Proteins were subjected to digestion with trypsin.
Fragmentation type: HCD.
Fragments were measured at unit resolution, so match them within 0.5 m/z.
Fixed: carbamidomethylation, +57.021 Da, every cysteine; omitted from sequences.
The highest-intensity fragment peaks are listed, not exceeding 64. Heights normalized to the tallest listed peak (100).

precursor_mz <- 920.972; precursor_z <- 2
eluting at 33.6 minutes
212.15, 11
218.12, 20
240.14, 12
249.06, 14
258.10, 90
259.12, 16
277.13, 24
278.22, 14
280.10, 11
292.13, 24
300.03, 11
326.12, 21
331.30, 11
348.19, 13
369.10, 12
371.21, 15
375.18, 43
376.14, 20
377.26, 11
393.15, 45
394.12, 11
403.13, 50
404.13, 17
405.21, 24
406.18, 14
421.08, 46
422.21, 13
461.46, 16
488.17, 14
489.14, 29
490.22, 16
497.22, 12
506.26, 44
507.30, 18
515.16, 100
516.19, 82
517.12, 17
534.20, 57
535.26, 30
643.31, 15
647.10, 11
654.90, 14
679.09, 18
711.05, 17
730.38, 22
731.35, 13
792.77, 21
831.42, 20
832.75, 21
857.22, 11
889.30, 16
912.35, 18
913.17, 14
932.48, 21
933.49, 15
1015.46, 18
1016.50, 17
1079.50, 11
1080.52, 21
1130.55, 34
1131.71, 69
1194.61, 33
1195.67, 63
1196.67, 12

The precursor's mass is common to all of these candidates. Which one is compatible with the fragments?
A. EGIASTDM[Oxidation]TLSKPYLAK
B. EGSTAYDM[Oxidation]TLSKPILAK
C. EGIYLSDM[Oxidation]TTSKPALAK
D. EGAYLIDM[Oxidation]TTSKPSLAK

D = EGAYLIDM[Oxidation]TTSKPSLAK. Match counts for b and y ions: 4 for A, 3 for B, 3 for C and 15 for D.

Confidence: high
Annotation:
218.12	y2
331.30	y3
515.16	y5
643.31	y6
730.38	y7
831.42	y8
932.48	y9
1079.50	y10
1194.61	y11
711.05	y13^2
258.10	b3
421.08	b4
534.20	b5
497.22	y5-H2O
240.14	b3-H2O
403.13	b4-H2O
393.15	a4
404.13	b4-H2O 13C
422.21	b4 13C
731.35	y7 13C
933.49	y9 13C